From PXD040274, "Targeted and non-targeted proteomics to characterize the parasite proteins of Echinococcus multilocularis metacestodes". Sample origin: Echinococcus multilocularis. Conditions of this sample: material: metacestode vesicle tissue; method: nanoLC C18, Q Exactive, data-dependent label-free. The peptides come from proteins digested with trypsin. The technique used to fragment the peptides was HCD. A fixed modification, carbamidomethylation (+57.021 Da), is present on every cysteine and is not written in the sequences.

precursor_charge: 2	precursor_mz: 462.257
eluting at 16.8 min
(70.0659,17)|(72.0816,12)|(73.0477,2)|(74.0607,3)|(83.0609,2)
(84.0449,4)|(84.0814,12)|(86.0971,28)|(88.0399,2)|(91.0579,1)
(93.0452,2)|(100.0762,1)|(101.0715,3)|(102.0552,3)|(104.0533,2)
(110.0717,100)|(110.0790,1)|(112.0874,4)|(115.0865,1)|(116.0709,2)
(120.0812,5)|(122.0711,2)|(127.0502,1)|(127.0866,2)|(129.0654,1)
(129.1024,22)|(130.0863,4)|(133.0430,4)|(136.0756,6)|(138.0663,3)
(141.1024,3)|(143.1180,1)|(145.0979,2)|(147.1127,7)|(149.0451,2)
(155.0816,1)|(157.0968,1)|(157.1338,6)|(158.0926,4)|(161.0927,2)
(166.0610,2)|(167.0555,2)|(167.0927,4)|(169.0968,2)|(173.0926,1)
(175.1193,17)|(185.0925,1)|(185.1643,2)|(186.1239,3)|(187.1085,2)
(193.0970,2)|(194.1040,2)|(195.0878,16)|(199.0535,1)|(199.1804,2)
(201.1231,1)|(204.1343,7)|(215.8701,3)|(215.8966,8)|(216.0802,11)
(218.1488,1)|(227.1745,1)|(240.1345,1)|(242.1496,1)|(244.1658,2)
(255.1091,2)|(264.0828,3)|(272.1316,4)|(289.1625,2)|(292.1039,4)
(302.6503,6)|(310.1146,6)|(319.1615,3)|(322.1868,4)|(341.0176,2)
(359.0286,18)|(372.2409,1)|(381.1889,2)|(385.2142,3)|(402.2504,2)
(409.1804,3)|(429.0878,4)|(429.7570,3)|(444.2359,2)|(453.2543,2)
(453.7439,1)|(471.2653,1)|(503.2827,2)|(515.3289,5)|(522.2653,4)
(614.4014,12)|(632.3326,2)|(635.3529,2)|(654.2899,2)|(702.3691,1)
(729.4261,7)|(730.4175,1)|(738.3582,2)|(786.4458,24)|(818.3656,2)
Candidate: HGDVLLNR
Match confidence: very high, 99%
PTMs: none
Calculated mass: 922.4985 Da
Intensity explained: 52%
Bond coverage: 7 of 7
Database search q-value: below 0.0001
Protein: 26S proteasome non-ATPase regulatory subunit 6 (EmuJ_000960400, A0A068YI69)
Position in protein: 374-381
Neutral mass: 922.499 Da
Residues whose order the peaks leave open: none
Fragment matches:
- H immonium, 110.0717
- L/I immonium, 86.0971
- y7, 786.4458
- y1, 175.1193
- b2, 195.0878
- V immonium, 72.0816
- y5, 614.4014
- y6, 729.4261
- b3, 310.1146
- y4, 515.3289
- a2, 167.0927
- b5, 522.2653
- y2-NH3, 272.1316
- R-NH3 immonium, 112.0874
- y1-NH3, 158.0926
- b3-H2O, 292.1039
- y3-NH3, 385.2142
- b4, 409.1804
- D immonium, 88.0399
- y2, 289.1625
- b6, 635.3529
- a4, 381.1889
- precursor-H2O^2, 453.2543
- y3, 402.2504
- internal LL-CO, 199.1804
- internal LL, 227.1745
- precursor-NH3^2, 453.7439